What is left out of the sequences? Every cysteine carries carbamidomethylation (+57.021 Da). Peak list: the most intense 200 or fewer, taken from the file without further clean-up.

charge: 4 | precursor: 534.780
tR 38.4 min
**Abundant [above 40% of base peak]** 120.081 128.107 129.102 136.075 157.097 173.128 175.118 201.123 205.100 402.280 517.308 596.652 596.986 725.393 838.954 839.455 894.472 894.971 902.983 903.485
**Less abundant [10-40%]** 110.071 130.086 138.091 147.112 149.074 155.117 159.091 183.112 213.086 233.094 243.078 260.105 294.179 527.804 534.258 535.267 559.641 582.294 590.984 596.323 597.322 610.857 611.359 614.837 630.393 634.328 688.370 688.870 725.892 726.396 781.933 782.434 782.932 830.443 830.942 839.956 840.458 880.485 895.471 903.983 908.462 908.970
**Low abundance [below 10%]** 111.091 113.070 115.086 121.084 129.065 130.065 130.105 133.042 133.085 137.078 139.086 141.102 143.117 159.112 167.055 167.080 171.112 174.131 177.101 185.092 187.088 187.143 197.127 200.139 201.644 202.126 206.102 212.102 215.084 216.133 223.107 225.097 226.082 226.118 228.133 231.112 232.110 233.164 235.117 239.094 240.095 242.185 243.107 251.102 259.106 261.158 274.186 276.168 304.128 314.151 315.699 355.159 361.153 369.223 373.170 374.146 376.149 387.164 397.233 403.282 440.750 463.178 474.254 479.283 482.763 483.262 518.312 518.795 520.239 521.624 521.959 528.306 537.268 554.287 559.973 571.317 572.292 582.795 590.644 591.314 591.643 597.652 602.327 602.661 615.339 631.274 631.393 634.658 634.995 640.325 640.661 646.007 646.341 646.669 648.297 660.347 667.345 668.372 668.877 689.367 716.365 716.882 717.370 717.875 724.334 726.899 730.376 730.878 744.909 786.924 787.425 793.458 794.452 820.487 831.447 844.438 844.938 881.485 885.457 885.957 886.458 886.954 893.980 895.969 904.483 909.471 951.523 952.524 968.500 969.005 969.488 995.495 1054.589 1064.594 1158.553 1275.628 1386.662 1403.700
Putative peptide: VTMQNLNDRLASYLENVR
Confidence: 0.90
PTMs: none; Formula: C90H150N28O30S; Calculated mass: 2135.0793 Da; Explained intensity: 41%; Bonds covered: 10 of 17; Organism: Homo sapiens; Observed mass: 2135.091 Da
Peak annotations: imm(Y) (136.075), imm(Y)+i (137.078), a2 (173.128), a2+i (174.131), y1 (175.118), b2-18 (183.112), b2 (201.123), b2+i (202.126), y2 (274.186), y13^3 (521.624), y13^3+i (521.959), y14^3 (559.641), y14^3+i (559.973), y10-17^2 (602.327), y10^2 (610.857), y10^2+i (611.359), y16^3 (646.007), y16^3+i (646.341), y11^2 (668.372), y11^2+i (668.877), y12-17^2 (716.882), y12^2 (725.393), y12^2+i (725.892), y12^2+2i (726.396), y12^2+3i (726.899), y13^2 (781.933), y13^2+i (782.434), y13^2+2i (782.932), y14-17^2 (830.443), y14-17^2+i (830.942), y14-17^2+2i (831.447), y14^2 (838.954), y14^2+i (839.455), y14^2+2i (839.956), y14^2+3i (840.458), y15-18^2 (893.980), y15-17^2 (894.472), y15-17^2+i (894.971), y15-17^2+2i (895.471), y15-17^2+3i (895.969), y15^2 (902.983), y15^2+i (903.485), y15^2+2i (903.983), y15^2+3i (904.483), y16^2 (968.500), y16^2+i (969.005), y9 (1064.594)

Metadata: Organism: Homo sapiens. Peptide fragmentation: HCD.